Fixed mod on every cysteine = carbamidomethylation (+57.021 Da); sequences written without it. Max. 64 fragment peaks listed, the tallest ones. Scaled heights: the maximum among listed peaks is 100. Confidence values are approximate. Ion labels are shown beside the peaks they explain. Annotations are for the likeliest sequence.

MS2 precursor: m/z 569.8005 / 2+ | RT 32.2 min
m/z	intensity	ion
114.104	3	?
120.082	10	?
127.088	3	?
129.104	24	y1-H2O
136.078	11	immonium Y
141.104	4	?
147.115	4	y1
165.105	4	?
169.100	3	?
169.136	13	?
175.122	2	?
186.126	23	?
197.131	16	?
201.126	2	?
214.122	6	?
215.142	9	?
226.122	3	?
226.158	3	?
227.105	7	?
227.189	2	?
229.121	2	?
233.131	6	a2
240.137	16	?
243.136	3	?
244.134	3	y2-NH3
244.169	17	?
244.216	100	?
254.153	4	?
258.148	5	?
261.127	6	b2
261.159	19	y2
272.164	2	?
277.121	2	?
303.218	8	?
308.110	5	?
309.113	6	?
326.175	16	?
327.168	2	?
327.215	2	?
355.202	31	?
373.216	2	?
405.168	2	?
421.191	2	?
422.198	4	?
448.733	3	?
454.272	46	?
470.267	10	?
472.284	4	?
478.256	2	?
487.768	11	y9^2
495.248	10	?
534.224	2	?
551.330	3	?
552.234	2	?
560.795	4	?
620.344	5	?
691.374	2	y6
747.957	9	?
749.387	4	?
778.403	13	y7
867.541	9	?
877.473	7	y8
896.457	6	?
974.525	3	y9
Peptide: YPVSSTEINK isolated at M+1
How sure: 90%
Theoretical neutral mass: 1136.5714 Da; Bond coverage: 6 of 9; Measured neutral mass: 1137.586 Da (M+1 peak)

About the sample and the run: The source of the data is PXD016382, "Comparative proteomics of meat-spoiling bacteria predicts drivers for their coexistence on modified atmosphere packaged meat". Sample details: material: bacterial cells; medium: meat simulation medium; time: exponential growth phase. Proteolytic enzyme: trypsin. Tandem mass spectra were obtained on Q Exactive HF-X by means of HCD fragmentation.